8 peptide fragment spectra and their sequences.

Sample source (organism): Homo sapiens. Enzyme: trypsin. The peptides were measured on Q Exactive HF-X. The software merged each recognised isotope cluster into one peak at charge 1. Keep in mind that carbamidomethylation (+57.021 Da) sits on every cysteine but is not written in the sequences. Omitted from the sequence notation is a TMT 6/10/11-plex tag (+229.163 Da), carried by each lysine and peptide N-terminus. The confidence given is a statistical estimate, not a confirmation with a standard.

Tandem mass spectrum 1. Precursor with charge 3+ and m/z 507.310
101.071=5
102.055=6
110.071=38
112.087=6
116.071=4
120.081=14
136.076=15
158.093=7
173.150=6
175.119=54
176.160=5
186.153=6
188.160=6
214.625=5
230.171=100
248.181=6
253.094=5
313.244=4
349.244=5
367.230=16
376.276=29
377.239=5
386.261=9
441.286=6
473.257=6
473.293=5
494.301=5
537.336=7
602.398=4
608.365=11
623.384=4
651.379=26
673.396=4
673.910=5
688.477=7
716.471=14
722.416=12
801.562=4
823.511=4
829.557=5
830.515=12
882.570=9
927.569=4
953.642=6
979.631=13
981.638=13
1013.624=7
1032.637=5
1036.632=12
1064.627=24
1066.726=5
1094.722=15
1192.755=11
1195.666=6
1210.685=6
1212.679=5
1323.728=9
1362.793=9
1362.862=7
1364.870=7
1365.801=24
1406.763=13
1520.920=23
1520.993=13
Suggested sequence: FFKVLHDR (0.85)
Matched peaks:
101.071=5 = unknown
102.055=6 = unknown
110.071=38 = imm. H
112.087=6 = imm. R-NH3
116.071=4 = unknown
120.081=14 = imm. F
136.076=15 = unknown
158.093=7 = y1-NH3
173.150=6 = unknown
175.119=54 = y1
176.160=5 = unknown
186.153=6 = unknown
188.160=6 = unknown
214.625=5 = unknown
230.171=100 = tag ion
248.181=6 = unknown
253.094=5 = unknown
313.244=4 = unknown
349.244=5 = a1
367.230=16 = unknown
376.276=29 = unknown
377.239=5 = b1
386.261=9 = unknown
441.286=6 = b3++
473.257=6 = unknown
473.293=5 = unknown
494.301=5 = unknown
537.336=7 = unknown
602.398=4 = unknown
608.365=11 = unknown
623.384=4 = unknown
651.379=26 = unknown
673.396=4 = b7++
673.910=5 = unknown
688.477=7 = unknown
716.471=14 = unknown
722.416=12 = unknown
801.562=4 = unknown
823.511=4 = unknown
829.557=5 = unknown
830.515=12 = unknown
882.570=9 = unknown
927.569=4 = unknown
953.642=6 = unknown
979.631=13 = unknown
981.638=13 = unknown
1013.624=7 = unknown
1032.637=5 = unknown
1036.632=12 = unknown
1064.627=24 = unknown
1066.726=5 = unknown
1094.722=15 = unknown
1192.755=11 = unknown
1195.666=6 = unknown
1210.685=6 = unknown
1212.679=5 = unknown
1323.728=9 = unknown
1362.793=9 = unknown
1362.862=7 = unknown
1364.870=7 = unknown
1365.801=24 = unknown
1406.763=13 = unknown
1520.920=23 = unknown
1520.993=13 = unknown

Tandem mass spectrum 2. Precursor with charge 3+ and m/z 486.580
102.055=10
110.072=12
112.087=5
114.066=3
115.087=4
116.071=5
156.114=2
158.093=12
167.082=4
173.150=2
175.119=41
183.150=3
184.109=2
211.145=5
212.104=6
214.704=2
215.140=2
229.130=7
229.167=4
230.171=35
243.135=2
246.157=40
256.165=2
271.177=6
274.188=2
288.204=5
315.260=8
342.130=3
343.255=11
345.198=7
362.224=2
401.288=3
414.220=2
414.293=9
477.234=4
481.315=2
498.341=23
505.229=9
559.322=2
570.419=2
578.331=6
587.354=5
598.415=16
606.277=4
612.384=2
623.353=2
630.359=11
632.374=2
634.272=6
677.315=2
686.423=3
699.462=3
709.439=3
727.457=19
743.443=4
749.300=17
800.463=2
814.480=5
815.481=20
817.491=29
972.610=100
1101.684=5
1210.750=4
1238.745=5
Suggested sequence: DCEDPNPLIR (0.99)
Matched peaks:
102.055=10 = imm. E
110.072=12 = unknown
112.087=5 = imm. R-NH3
114.066=3 = unknown
115.087=4 = unknown
116.071=5 = unknown
156.114=2 = unknown
158.093=12 = y1-NH3
167.082=4 = unknown
173.150=2 = unknown
175.119=41 = y1
183.150=3 = unknown
184.109=2 = unknown
211.145=5 = unknown
212.104=6 = unknown
214.704=2 = unknown
215.140=2 = unknown
229.130=7 = unknown
229.167=4 = unknown
230.171=35 = tag ion
243.135=2 = unknown
246.157=40 = unknown
256.165=2 = unknown
271.177=6 = y2-NH3
274.188=2 = unknown
288.204=5 = y2
315.260=8 = unknown
342.130=3 = internal-EDP
343.255=11 = unknown
345.198=7 = b1
362.224=2 = unknown
401.288=3 = y3
414.220=2 = unknown
414.293=9 = unknown
477.234=4 = a2
481.315=2 = y4-NH3
498.341=23 = y4
505.229=9 = b2
559.322=2 = unknown
570.419=2 = unknown
578.331=6 = unknown
587.354=5 = unknown
598.415=16 = unknown
606.277=4 = a3
612.384=2 = y5
623.353=2 = unknown
630.359=11 = unknown
632.374=2 = unknown
634.272=6 = b3
677.315=2 = unknown
686.423=3 = unknown
699.462=3 = unknown
709.439=3 = y6
727.457=19 = unknown
743.443=4 = unknown
749.300=17 = b4
800.463=2 = unknown
814.480=5 = unknown
815.481=20 = unknown
817.491=29 = unknown
972.610=100 = unknown
1101.684=5 = unknown
1210.750=4 = unknown
1238.745=5 = unknown

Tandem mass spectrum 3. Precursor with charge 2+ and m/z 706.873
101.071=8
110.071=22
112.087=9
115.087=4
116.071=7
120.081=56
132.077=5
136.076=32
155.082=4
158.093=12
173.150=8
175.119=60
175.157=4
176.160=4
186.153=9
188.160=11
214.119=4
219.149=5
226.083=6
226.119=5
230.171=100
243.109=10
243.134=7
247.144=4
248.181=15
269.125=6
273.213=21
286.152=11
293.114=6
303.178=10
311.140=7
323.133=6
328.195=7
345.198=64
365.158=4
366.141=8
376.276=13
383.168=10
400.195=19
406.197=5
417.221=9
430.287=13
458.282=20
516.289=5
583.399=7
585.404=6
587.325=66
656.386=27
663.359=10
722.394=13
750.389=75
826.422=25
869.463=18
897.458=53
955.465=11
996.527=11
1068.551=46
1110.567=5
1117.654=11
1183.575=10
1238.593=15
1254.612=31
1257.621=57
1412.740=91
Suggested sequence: DIEYFVNQR (0.99)
Matched peaks:
101.071=8 = imm. Q
110.071=22 = unknown
112.087=9 = imm. R-NH3
115.087=4 = unknown
116.071=7 = unknown
120.081=56 = imm. F
132.077=5 = unknown
136.076=32 = imm. Y
155.082=4 = unknown
158.093=12 = y1-NH3
173.150=8 = unknown
175.119=60 = y1
175.157=4 = unknown
176.160=4 = unknown
186.153=9 = unknown
188.160=11 = unknown
214.119=4 = internal-VN
219.149=5 = internal-FV-CO
226.083=6 = unknown
226.119=5 = unknown
230.171=100 = tag ion
243.109=10 = internal-NQ
243.134=7 = internal-IE
247.144=4 = internal-FV
248.181=15 = unknown
269.125=6 = unknown
273.213=21 = unknown
286.152=11 = y2-NH3
293.114=6 = internal-EY
303.178=10 = y2
311.140=7 = internal-YF
323.133=6 = unknown
328.195=7 = unknown
345.198=64 = b1
365.158=4 = unknown
366.141=8 = unknown
376.276=13 = unknown
383.168=10 = unknown
400.195=19 = y3-NH3
406.197=5 = internal-IEY
417.221=9 = y3
430.287=13 = a2
458.282=20 = b2
516.289=5 = y4
583.399=7 = unknown
585.404=6 = unknown
587.325=66 = b3
656.386=27 = unknown
663.359=10 = y5
722.394=13 = a4
750.389=75 = b4
826.422=25 = y6
869.463=18 = a5
897.458=53 = b5
955.465=11 = y7
996.527=11 = b6
1068.551=46 = y8
1110.567=5 = b7
1117.654=11 = unknown
1183.575=10 = unknown
1238.593=15 = unknown
1254.612=31 = unknown
1257.621=57 = unknown
1412.740=91 = p

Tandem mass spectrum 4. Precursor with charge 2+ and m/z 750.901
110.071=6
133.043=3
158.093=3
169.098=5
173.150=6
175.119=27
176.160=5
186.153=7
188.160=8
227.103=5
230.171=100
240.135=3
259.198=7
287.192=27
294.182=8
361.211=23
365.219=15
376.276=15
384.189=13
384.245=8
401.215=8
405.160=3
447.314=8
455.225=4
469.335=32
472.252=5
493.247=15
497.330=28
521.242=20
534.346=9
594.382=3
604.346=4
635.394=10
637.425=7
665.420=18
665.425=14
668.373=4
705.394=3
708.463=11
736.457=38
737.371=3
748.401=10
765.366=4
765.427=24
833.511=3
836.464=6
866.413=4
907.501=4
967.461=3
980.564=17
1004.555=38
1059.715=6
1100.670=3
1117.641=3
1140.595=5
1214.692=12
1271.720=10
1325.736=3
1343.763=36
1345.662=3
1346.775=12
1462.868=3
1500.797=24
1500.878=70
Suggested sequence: MCPFTTSAK (0.99)
Matched peaks:
110.071=6 = unknown
133.043=3 = imm. C(cam)
158.093=3 = unknown
169.098=5 = unknown
173.150=6 = unknown
175.119=27 = unknown
176.160=5 = unknown
186.153=7 = unknown
188.160=8 = unknown
227.103=5 = unknown
230.171=100 = tag ion
240.135=3 = unknown
259.198=7 = unknown
287.192=27 = unknown
294.182=8 = unknown
361.211=23 = b1
365.219=15 = unknown
376.276=15 = y1
384.189=13 = unknown
384.245=8 = unknown
401.215=8 = unknown
405.160=3 = unknown
447.314=8 = y2
455.225=4 = unknown
469.335=32 = unknown
472.252=5 = unknown
493.247=15 = a2
497.330=28 = unknown
521.242=20 = b2
534.346=9 = y3
594.382=3 = unknown
604.346=4 = unknown
635.394=10 = y4
637.425=7 = unknown
665.420=18 = unknown
665.425=14 = unknown
668.373=4 = unknown
705.394=3 = unknown
708.463=11 = unknown
736.457=38 = unknown
737.371=3 = a4
748.401=10 = unknown
765.366=4 = b4
765.427=24 = unknown
833.511=3 = unknown
836.464=6 = unknown
866.413=4 = b5
907.501=4 = unknown
967.461=3 = b6
980.564=17 = y7
1004.555=38 = unknown
1059.715=6 = unknown
1100.670=3 = unknown
1117.641=3 = unknown
1140.595=5 = y8
1214.692=12 = unknown
1271.720=10 = unknown
1325.736=3 = unknown
1343.763=36 = unknown
1345.662=3 = unknown
1346.775=12 = unknown
1462.868=3 = unknown
1500.797=24 = p
1500.878=70 = unknown

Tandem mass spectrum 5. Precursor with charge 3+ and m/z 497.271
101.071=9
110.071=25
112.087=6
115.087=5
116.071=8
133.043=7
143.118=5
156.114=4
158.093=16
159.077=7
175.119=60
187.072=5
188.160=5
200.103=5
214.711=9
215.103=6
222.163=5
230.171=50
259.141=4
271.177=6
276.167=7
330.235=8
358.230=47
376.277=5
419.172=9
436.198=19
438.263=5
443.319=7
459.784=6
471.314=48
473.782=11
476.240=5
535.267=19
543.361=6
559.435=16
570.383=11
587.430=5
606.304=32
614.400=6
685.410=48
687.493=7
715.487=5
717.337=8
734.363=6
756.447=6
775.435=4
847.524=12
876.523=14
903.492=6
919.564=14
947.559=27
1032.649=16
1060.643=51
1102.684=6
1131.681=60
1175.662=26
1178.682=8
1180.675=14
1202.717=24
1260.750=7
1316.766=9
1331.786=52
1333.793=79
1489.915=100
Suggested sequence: QIVDAQAVCTR (0.99)
Matched peaks:
101.071=9 = imm. Q
110.071=25 = unknown
112.087=6 = imm. R-NH3
115.087=5 = unknown
116.071=8 = unknown
133.043=7 = imm. C(cam)
143.118=5 = unknown
156.114=4 = unknown
158.093=16 = y1-NH3
159.077=7 = unknown
175.119=60 = y1
187.072=5 = unknown
188.160=5 = unknown
200.103=5 = unknown
214.711=9 = unknown
215.103=6 = unknown
222.163=5 = unknown
230.171=50 = tag ion
259.141=4 = y2-NH3
271.177=6 = unknown
276.167=7 = y2
330.235=8 = a1
358.230=47 = b1
376.277=5 = unknown
419.172=9 = y3-NH3
436.198=19 = y3
438.263=5 = unknown
443.319=7 = a2
459.784=6 = unknown
471.314=48 = b2
473.782=11 = unknown
476.240=5 = unknown
535.267=19 = y4
543.361=6 = unknown
559.435=16 = unknown
570.383=11 = b3
587.430=5 = unknown
606.304=32 = y5
614.400=6 = unknown
685.410=48 = b4
687.493=7 = unknown
715.487=5 = unknown
717.337=8 = y6-NH3
734.363=6 = y6
756.447=6 = b5
775.435=4 = unknown
847.524=12 = unknown
876.523=14 = unknown
903.492=6 = unknown
919.564=14 = unknown
947.559=27 = unknown
1032.649=16 = unknown
1060.643=51 = unknown
1102.684=6 = unknown
1131.681=60 = unknown
1175.662=26 = unknown
1178.682=8 = unknown
1180.675=14 = unknown
1202.717=24 = unknown
1260.750=7 = unknown
1316.766=9 = unknown
1331.786=52 = unknown
1333.793=79 = unknown
1489.915=100 = unknown

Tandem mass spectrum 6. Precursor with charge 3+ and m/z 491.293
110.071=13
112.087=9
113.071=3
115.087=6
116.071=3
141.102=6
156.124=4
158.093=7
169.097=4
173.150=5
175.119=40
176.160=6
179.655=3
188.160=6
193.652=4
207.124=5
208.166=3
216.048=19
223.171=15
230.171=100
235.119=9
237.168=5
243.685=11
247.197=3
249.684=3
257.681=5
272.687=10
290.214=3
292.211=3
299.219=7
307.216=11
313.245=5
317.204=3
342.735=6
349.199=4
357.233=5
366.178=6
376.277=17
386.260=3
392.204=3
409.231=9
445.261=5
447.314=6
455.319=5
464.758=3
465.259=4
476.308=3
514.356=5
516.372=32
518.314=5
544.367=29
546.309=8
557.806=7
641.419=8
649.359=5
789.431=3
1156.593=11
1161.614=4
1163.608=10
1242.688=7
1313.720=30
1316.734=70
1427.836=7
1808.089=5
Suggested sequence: SQTPERPAK (0.90)
Matched peaks:
110.071=13 = unknown
112.087=9 = imm. R-NH3
113.071=3 = unknown
115.087=6 = unknown
116.071=3 = unknown
141.102=6 = unknown
156.124=4 = unknown
158.093=7 = unknown
169.097=4 = unknown
173.150=5 = unknown
175.119=40 = unknown
176.160=6 = unknown
179.655=3 = unknown
188.160=6 = unknown
193.652=4 = unknown
207.124=5 = unknown
208.166=3 = unknown
216.048=19 = unknown
223.171=15 = unknown
230.171=100 = tag ion
235.119=9 = unknown
237.168=5 = unknown
243.685=11 = unknown
247.197=3 = unknown
249.684=3 = unknown
257.681=5 = unknown
272.687=10 = y3++
290.214=3 = unknown
292.211=3 = unknown
299.219=7 = unknown
307.216=11 = unknown
313.245=5 = unknown
317.204=3 = b1
342.735=6 = unknown
349.199=4 = unknown
357.233=5 = unknown
366.178=6 = unknown
376.277=17 = y1
386.260=3 = unknown
392.204=3 = unknown
409.231=9 = unknown
445.261=5 = b2
447.314=6 = y2
455.319=5 = unknown
464.758=3 = b6++
465.259=4 = unknown
476.308=3 = unknown
514.356=5 = unknown
516.372=32 = unknown
518.314=5 = a3
544.367=29 = y3
546.309=8 = b3
557.806=7 = unknown
641.419=8 = unknown
649.359=5 = unknown
789.431=3 = unknown
1156.593=11 = unknown
1161.614=4 = unknown
1163.608=10 = unknown
1242.688=7 = unknown
1313.720=30 = unknown
1316.734=70 = unknown
1427.836=7 = unknown
1808.089=5 = unknown

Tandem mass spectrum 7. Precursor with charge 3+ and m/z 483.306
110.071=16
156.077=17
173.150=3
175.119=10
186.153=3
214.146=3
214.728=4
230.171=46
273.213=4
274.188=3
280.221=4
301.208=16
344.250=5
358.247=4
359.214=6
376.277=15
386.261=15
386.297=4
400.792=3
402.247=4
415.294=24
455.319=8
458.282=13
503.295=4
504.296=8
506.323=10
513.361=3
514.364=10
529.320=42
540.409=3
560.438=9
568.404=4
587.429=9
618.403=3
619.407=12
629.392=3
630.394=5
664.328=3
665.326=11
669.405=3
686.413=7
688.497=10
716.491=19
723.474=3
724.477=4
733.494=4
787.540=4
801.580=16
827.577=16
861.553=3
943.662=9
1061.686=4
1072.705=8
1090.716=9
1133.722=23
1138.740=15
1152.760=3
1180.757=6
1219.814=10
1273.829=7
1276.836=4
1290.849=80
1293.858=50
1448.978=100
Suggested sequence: EVAPVPKIH (0.85)
Matched peaks:
110.071=16 = imm. H
156.077=17 = y1
173.150=3 = unknown
175.119=10 = unknown
186.153=3 = unknown
214.146=3 = unknown
214.728=4 = unknown
230.171=46 = tag ion
273.213=4 = unknown
274.188=3 = unknown
280.221=4 = unknown
301.208=16 = unknown
344.250=5 = unknown
358.247=4 = unknown
359.214=6 = b1
376.277=15 = unknown
386.261=15 = unknown
386.297=4 = unknown
400.792=3 = unknown
402.247=4 = unknown
415.294=24 = unknown
455.319=8 = unknown
458.282=13 = b2
503.295=4 = unknown
504.296=8 = unknown
506.323=10 = unknown
513.361=3 = unknown
514.364=10 = unknown
529.320=42 = b3
540.409=3 = unknown
560.438=9 = unknown
568.404=4 = unknown
587.429=9 = unknown
618.403=3 = unknown
619.407=12 = unknown
629.392=3 = unknown
630.394=5 = unknown
664.328=3 = unknown
665.326=11 = unknown
669.405=3 = unknown
686.413=7 = unknown
688.497=10 = unknown
716.491=19 = unknown
723.474=3 = y4
724.477=4 = unknown
733.494=4 = unknown
787.540=4 = unknown
801.580=16 = unknown
827.577=16 = unknown
861.553=3 = unknown
943.662=9 = unknown
1061.686=4 = unknown
1072.705=8 = unknown
1090.716=9 = unknown
1133.722=23 = unknown
1138.740=15 = unknown
1152.760=3 = unknown
1180.757=6 = unknown
1219.814=10 = unknown
1273.829=7 = unknown
1276.836=4 = unknown
1290.849=80 = unknown
1293.858=50 = unknown
1448.978=100 = unknown

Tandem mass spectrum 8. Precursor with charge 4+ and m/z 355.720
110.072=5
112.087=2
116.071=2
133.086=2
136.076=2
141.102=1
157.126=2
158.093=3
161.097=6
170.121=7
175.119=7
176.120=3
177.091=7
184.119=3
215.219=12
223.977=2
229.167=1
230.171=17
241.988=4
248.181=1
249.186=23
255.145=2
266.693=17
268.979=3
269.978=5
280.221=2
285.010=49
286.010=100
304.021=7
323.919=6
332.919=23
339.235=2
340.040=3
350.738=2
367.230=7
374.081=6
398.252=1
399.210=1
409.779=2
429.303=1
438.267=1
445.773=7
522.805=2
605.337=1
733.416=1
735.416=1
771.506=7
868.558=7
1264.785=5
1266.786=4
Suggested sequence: HANPAAKPR (0.90)
Matched peaks:
110.072=5 = imm. H
112.087=2 = imm. R-NH3
116.071=2 = unknown
133.086=2 = unknown
136.076=2 = unknown
141.102=1 = unknown
157.126=2 = unknown
158.093=3 = y1-NH3
161.097=6 = unknown
170.121=7 = unknown
175.119=7 = y1
176.120=3 = unknown
177.091=7 = unknown
184.119=3 = b1++
215.219=12 = unknown
223.977=2 = unknown
229.167=1 = unknown
230.171=17 = tag ion
241.988=4 = unknown
248.181=1 = unknown
249.186=23 = unknown
255.145=2 = y2-NH3
266.693=17 = unknown
268.979=3 = unknown
269.978=5 = unknown
280.221=2 = unknown
285.010=49 = unknown
286.010=100 = unknown
304.021=7 = unknown
323.919=6 = unknown
332.919=23 = unknown
339.235=2 = a1
340.040=3 = unknown
350.738=2 = y4++
367.230=7 = b1
374.081=6 = unknown
398.252=1 = unknown
399.210=1 = unknown
409.779=2 = unknown
429.303=1 = unknown
438.267=1 = b2
445.773=7 = unknown
522.805=2 = unknown
605.337=1 = unknown
733.416=1 = unknown
735.416=1 = unknown
771.506=7 = y5
868.558=7 = y6
1264.785=5 = unknown
1266.786=4 = unknown